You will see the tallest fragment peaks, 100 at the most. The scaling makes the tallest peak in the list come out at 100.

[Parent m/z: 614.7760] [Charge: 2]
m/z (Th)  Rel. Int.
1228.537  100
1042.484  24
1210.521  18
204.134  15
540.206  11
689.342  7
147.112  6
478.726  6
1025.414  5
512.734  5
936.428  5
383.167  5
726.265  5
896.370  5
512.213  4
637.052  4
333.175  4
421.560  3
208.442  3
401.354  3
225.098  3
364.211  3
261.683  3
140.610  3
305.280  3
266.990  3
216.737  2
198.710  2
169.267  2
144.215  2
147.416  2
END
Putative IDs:
* ADSHEGEVAEGK, high
PTMs: none
Matched intensity: 70%
Bond coverage: 6 of 11
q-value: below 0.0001
Protein: Docking protein 1 (DOK1, Q99704)
Protein positions: 267-278
Organism: Homo sapiens
Marked peaks:
1228.537	prec
1042.484	y10
204.134	y2
540.206	b5
689.342	y7
147.112	y1
1025.414	b10
512.734	y10-18^2
726.265	b7
896.370	b9
333.175	y3

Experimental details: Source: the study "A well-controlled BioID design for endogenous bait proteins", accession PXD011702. The specimen is from Homo sapiens. The sample: strain: HCT116; material: cells; treatment: doxorubicin and biotin; dose: doxorubicin 1 µM; biotin 50 µM; time: 24 h; medium: McCoy's 5A with dialyzed FBS; extract: streptavidin enrichment of biotinylated proteins. Digestion enzyme: trypsin. MS used: Q Exactive. Charge deconvolution was applied to those fragments whose charge was readable.